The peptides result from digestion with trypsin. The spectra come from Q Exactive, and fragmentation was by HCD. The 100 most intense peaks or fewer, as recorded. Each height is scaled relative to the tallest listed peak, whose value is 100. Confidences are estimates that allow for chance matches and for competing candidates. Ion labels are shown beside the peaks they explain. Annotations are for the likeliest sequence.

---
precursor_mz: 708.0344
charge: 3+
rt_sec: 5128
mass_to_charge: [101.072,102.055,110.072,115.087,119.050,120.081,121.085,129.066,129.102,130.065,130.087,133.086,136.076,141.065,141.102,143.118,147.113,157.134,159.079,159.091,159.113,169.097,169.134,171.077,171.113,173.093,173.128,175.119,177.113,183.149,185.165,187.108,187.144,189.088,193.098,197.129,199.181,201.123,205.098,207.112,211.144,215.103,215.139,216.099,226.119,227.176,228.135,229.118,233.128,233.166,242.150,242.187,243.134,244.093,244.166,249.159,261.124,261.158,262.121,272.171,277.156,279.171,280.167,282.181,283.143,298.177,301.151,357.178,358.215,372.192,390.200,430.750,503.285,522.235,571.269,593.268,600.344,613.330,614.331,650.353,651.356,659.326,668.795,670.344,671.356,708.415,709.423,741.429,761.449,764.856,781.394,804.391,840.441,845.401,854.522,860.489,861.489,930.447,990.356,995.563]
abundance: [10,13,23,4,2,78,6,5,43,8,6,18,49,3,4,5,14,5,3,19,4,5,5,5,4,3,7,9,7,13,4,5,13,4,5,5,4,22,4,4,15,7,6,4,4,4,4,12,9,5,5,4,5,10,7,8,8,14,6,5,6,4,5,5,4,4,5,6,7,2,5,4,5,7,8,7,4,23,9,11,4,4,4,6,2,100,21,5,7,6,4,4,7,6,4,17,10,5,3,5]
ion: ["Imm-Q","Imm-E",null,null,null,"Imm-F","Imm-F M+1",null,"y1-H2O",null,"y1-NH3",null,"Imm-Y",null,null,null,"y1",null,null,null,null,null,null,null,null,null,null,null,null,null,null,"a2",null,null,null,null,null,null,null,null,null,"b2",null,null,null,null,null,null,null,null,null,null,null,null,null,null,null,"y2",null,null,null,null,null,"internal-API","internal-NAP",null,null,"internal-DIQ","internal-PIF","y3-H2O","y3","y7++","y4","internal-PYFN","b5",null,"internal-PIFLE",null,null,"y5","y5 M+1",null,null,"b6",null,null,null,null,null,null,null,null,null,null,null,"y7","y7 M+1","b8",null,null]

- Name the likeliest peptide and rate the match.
  1. VDIQDVPYFNAPIFLENK	99%

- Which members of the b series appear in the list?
  b2, b5, b6 and b8.

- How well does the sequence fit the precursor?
  Referenced to the computed m/z of 708.0334, the error is +1.5 ppm.